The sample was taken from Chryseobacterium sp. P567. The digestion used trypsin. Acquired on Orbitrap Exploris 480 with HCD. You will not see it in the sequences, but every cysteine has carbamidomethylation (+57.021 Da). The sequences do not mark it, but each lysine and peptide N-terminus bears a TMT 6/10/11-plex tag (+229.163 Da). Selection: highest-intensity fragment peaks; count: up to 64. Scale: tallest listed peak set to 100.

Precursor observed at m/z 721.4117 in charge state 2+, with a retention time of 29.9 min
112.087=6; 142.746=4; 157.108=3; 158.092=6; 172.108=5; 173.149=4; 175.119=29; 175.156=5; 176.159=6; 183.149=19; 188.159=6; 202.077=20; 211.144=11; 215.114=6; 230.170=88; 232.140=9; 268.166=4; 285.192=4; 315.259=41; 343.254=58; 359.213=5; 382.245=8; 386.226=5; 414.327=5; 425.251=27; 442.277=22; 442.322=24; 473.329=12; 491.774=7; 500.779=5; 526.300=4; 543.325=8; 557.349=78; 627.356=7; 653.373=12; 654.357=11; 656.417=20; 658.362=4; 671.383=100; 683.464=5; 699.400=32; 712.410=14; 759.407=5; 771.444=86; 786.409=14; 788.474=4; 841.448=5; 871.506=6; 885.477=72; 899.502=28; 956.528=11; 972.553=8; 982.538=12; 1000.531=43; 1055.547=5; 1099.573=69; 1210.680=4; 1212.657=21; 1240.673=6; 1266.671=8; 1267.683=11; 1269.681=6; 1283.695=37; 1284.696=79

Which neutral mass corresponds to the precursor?
Using (m/z − 1.00728) × 2, the mass is 1440.809 Da.

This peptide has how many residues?
It has 11 residues.

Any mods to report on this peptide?
No reportable modification.

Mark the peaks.
y1 +R: 175.119
y2 +G: 232.140
y4 +PI: 442.277
y5 +T: 543.325
y6 +Q: 671.383
y7 +D: 786.409
y8 +V: 885.477
y10 +VD: 1099.573
b1 +I: 343.254
b2 +V: 442.322
b3 +D: 557.349
b4 +V: 656.417
b5 +D: 771.444
b6 +Q: 899.502
b9 +TPI: 1210.680
y1-H2O: 157.108
y1-NH3: 158.092
y2-NH3: 215.114
y4-NH3: 425.251
y5-NH3: 526.300
y6-H2O: 653.373
y6-NH3: 654.357
b7-H2O: 982.538
a1: 315.259
a2: 414.327
a6: 871.506
precursor-H2O++: 712.410
PI-CO internal: 183.149
PI internal: 211.144
PIG internal: 268.166
immonium R-NH3: 112.087
intact tag: 230.170

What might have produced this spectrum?
IVDVDQTPIGR [99%]

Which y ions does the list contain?
y1, y2, y4, y5, y6, y7, y8 and y10.

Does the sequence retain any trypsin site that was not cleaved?
There are none.

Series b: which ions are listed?
b1, b2, b3, b4, b5, b6 and b9.